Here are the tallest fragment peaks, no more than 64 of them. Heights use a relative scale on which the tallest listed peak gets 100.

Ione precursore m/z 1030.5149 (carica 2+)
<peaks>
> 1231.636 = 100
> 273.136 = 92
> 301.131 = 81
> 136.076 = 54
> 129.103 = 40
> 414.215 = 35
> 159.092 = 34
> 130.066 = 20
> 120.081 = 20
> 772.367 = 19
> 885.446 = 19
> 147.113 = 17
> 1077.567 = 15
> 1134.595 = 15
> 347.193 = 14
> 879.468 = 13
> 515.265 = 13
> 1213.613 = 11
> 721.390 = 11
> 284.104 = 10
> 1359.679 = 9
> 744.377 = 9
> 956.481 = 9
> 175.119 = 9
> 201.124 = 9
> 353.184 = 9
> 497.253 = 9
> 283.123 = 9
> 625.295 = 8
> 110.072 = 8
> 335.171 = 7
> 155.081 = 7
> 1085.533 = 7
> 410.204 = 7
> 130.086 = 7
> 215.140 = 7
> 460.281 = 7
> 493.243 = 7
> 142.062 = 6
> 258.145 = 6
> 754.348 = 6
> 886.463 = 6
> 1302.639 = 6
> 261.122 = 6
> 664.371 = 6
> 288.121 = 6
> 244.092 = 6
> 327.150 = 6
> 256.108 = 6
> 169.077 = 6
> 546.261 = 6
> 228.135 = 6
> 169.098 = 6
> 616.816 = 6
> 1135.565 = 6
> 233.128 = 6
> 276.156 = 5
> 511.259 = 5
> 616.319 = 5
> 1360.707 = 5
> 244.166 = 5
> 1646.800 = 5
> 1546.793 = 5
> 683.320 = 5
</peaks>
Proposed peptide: NWLTADGAPGPTGTGGFIAEK
Confidence: very strong, 99%
Monoisotopic mass: 2059.0011 Da
Precursor mass error: +6.9 ppm
Intensity explained: 70%
Cleavages seen: 14 of 20
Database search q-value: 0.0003
Order taken from the database: N1-W2, A5-D6, G7-A8, P11-T12, G13-T14, G16-F17
Peak assignments: y1 +K (147.113), y2 +E (276.156), y3 +A (347.193), y4 +I (460.281), y6 +GF (664.371), y7 +G (721.390), y9 +GT (879.468), y11 +PT (1077.567), y12 +G (1134.595), y13 +P (1231.636), y13++ (616.319), y15 +GA (1359.679), y18 +TAD (1646.800), b2 +NW (301.131), b3 +L (414.215), b4 +T (515.265), y1-H2O (129.103), y1-NH3 (130.086), y2-H2O (258.145), y13-H2O (1213.613), b2-H2O (283.123), b2-NH3 (284.104), b4-H2O (497.253), b6-H2O (683.320), a2 (273.136), PG internal (155.081), AP internal (169.098), LT internal (215.140), ADG internal (244.092), TAD internal (288.121), PGPT internal (353.184), PGPTG internal (410.204), imm. F (120.081), imm. W (159.092), y13++ isotope (616.816)

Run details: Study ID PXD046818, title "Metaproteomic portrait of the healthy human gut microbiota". Experimental condition: organism: human gut metagenome; material: feces; clinical group: healthy. Digested with trypsin. Acquisition: HCD on orbitrap.